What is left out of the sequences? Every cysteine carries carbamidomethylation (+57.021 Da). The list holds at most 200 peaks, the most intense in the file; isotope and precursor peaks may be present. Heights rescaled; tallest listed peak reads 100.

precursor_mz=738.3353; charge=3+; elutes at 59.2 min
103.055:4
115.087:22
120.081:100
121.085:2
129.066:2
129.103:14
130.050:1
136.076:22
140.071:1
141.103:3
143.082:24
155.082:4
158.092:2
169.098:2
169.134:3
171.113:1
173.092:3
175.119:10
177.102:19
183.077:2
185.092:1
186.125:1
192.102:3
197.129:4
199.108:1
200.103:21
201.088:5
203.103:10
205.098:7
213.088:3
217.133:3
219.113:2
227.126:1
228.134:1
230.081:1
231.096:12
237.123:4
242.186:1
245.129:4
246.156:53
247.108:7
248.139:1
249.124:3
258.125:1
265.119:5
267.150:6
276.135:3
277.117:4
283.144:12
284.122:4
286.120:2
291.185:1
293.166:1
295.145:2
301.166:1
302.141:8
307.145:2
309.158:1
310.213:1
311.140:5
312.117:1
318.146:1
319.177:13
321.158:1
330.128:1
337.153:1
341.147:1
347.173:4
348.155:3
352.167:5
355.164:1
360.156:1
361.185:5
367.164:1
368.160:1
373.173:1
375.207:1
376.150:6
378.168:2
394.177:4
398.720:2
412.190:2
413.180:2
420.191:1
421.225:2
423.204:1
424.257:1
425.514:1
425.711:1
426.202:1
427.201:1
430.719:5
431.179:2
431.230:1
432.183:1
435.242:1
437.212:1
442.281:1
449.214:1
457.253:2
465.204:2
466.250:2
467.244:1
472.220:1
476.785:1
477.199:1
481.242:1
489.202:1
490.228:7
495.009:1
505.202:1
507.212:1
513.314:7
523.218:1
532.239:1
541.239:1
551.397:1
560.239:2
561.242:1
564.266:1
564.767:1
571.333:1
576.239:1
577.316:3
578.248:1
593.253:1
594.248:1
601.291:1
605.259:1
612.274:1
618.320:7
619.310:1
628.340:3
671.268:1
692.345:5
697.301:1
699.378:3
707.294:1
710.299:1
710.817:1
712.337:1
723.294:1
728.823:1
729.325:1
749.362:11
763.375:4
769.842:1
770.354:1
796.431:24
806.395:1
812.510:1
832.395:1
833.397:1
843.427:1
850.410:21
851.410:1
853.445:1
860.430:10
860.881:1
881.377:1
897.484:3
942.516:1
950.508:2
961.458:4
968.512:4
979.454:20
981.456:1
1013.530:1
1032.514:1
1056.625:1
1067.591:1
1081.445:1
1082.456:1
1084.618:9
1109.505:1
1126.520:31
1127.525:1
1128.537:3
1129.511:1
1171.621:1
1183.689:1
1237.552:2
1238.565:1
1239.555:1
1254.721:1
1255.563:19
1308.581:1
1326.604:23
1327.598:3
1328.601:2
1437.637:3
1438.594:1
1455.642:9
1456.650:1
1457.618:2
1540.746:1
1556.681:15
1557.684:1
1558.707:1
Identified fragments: 175.119 y1+, 246.156 y2+, 361.185 y3+, 490.228 y4+, 618.320 y5+, 749.362 y6+, 850.410 y7+, 425.711 y7++, 979.454 y8+, 1126.520 y9+, 1255.563 y10+, 1326.604 y11+, 1455.642 y12+, 1556.681 y13+, 143.082 b2+, 200.103 b3+, 347.173 b4+, 158.092 y1-NH3+, 472.220 y4-H2O+, 601.291 y5-NH3+, 832.395 y7-H2O+, 1109.505 y9-NH3+, 1237.552 y10-H2O+, 1308.581 y11-H2O+, 1437.637 y12-H2O+, 769.842 y13-H2O++, 115.087 a2+, 319.177 a4+, 129.066 int(AG), 173.092 int(EA-CO), 177.102 int(GF-CO), 183.077 int(EA-H2O), 201.088 int(EA), 203.103 int(TE-CO), 205.098 int(GF), 213.088 int(TE-H2O), 231.096 int(TE), 237.123 int(YT-CO), 247.108 int(YT-H2O), 249.124 int(EF-CO), 265.119 int(YT), 267.150 int(FF-CO), 276.135 int(AGF), 277.117 int(EF), 283.144 int(FY-CO), 295.145 int(FF), 311.140 int(FY), 312.117 int(EAE-H2O), 330.128 int(EAE), 348.155 int(AEF), 352.167 int(GFF), 355.164 int(KED-H2O), 360.156 int(FET-H2O), 373.173 int(KED), 378.168 int(FET), 394.177 int(FYT-H2O), 412.190 int(FYT), 423.204 int(AGFF), 431.179 int(TEAE), 477.199 int(EAEF), 507.212 int(EFET), 120.081 Imm-F, 136.076 Imm-Y, 121.085 Imm-F M+1, 432.183 int(TEAE) M+1, 833.397 y7-H2O+ M+1, 851.410 y7+ M+1, 1127.525 y9+ M+1, 1238.565 y10-H2O+ M+1, 1327.598 y11+ M+1, 1328.601 y11+ M+2, 1456.650 y12+ M+1, 1557.684 y13+ M+1
Suggested sequence: AAGFFYTEAEFETMKEDAR [near certain]
Modifications: none
Elemental formula: C99H141N23O33S
Calculated mass: 2211.9783 Da
Measured neutral mass: 2211.984 Da
Probable co-eluting peptide: KLPVLNFSAGGVATPADAALM[+15.9949]R [z=3] - 242.186 b2+, 435.242 y3+, 551.397 b5+, 577.316 y5+, 692.345 y6+, 763.375 y7+, 812.510 b7+, 860.430 y8+, 1032.514 y10+, 1084.618 b11+, 1183.689 b12+, 1254.721 b13+

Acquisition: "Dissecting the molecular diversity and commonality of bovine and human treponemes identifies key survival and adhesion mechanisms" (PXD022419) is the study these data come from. Recorded for this sample: material: cell pellet. The proteins had been digested by trypsin. Analysis was carried out on Q Exactive.